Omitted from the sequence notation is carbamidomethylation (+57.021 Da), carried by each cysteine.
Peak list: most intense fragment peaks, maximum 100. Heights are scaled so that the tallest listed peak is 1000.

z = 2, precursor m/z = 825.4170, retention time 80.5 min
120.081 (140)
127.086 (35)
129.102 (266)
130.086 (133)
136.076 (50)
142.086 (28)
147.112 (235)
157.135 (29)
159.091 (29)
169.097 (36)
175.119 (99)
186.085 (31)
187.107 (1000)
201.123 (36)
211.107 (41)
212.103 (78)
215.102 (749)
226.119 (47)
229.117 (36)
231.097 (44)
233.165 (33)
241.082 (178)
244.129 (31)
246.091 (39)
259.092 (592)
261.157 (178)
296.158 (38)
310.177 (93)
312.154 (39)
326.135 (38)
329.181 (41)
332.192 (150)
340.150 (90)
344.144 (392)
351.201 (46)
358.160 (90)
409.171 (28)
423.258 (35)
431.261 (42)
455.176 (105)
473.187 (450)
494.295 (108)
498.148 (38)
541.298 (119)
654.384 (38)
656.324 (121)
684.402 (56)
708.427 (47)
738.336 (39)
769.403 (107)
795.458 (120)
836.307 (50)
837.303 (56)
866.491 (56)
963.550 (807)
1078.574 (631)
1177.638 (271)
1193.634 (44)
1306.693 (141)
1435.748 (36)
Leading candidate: DVEEVDPASTLALYK (99%)
Elemental formula: C73H116N16O27
Mass error: -0.1 ppm
Intensity explained: 80%
Stretches of unproven order: D1-V2, T10-L11
Fragment ions: 129.102 -> y1-18 | 130.086 -> y1-17 | 136.076 -> immonium Y | 147.112 -> y1 | 169.097 -> internal PA | 187.107 -> a2 | 201.123 -> internal VE-28 | 211.107 -> internal VE-18 | 215.102 -> b2 | 229.117 -> internal VE | 231.097 -> internal EE-28 | 241.082 -> internal EE-18 | 259.092 -> internal EE | 310.177 -> y2 | 312.154 -> internal VDP | 326.135 -> b3-18 | 340.150 -> internal VEE-18 | 344.144 -> b3 | 358.160 -> internal VEE | 423.258 -> y3 | 455.176 -> b4-18 | 473.187 -> b4 | 494.295 -> y4 | 541.298 -> internal PASTLA | 708.427 -> y6 | 795.458 -> y7 | 866.491 -> y8 | 963.550 -> y9 | 1078.574 -> y10 | 1177.638 -> y11 | 1306.693 -> y12

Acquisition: Species sampled: Microbacterium sp. Recorded for this sample: strain: HG3. Peptides were produced with trypsin as the protease. Source instrument: Q Exactive HF.